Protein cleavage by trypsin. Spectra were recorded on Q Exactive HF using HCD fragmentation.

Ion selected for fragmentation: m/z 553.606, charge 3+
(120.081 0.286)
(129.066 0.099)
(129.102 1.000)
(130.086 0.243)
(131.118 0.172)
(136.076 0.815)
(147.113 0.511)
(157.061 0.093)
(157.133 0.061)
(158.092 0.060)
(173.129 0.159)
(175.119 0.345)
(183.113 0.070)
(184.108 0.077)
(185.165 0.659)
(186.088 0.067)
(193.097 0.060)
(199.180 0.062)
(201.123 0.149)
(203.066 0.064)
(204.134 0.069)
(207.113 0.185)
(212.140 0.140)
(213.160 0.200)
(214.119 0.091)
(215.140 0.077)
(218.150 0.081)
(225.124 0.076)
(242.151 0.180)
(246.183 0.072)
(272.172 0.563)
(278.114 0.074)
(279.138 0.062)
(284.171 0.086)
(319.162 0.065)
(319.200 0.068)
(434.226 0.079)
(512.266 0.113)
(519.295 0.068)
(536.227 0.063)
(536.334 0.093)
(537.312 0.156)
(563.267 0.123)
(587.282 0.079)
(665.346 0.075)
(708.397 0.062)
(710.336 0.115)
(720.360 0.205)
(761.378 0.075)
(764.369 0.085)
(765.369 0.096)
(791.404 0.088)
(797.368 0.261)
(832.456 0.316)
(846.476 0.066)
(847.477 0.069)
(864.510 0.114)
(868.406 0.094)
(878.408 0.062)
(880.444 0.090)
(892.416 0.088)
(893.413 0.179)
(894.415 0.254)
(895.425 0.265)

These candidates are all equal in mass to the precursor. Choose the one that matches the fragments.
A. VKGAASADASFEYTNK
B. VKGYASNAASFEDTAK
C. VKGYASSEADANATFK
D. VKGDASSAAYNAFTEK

Choice B (VKGYASNAASFEDTAK).

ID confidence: secure, 99%
Annotation:
- y1-H2O, 129.10
- imm. Y, 136.08
- y1, 147.11
- imm. F, 120.08
- y7, 797.37
- y1-NH3, 130.09
- y2-NH3, 201.12
- y5, 563.27
- y6, 710.34
- y8, 868.41
- b8, 791.40
- y2, 218.15
- y4, 434.23
- y3, 319.20
- b5, 519.30